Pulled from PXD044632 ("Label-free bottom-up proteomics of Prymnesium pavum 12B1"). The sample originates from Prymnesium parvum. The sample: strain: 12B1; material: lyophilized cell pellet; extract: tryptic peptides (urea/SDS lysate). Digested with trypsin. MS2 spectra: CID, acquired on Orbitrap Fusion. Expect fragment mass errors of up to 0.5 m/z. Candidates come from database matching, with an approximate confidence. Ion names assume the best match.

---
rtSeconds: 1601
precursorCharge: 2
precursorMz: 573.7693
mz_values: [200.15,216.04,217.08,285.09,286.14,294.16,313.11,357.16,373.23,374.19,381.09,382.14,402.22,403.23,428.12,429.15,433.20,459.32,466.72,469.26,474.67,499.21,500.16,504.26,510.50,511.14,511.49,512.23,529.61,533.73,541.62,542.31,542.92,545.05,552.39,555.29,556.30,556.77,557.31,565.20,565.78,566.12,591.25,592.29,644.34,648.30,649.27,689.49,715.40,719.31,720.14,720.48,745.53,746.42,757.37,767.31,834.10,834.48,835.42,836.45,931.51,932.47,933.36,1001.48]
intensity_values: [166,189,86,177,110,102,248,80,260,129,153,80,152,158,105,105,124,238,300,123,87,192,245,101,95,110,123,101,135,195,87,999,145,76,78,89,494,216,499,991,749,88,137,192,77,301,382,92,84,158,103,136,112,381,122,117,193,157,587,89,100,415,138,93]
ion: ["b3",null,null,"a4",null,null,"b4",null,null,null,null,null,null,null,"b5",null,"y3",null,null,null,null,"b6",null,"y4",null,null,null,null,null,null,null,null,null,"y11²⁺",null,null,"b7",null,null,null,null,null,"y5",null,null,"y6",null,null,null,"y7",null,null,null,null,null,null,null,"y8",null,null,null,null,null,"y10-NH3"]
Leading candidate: GAAIDAGSAEER - very high
PTMs: none
Monoisotopic mass: 1145.5313 Da
Error: -6.3 ppm
Share of listed intensity explained: 19%
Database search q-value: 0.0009
Source protein: Uncharacterized protein (AB1Y20_018170, A0AB34JN93)
Measured neutral mass: 1145.524 Da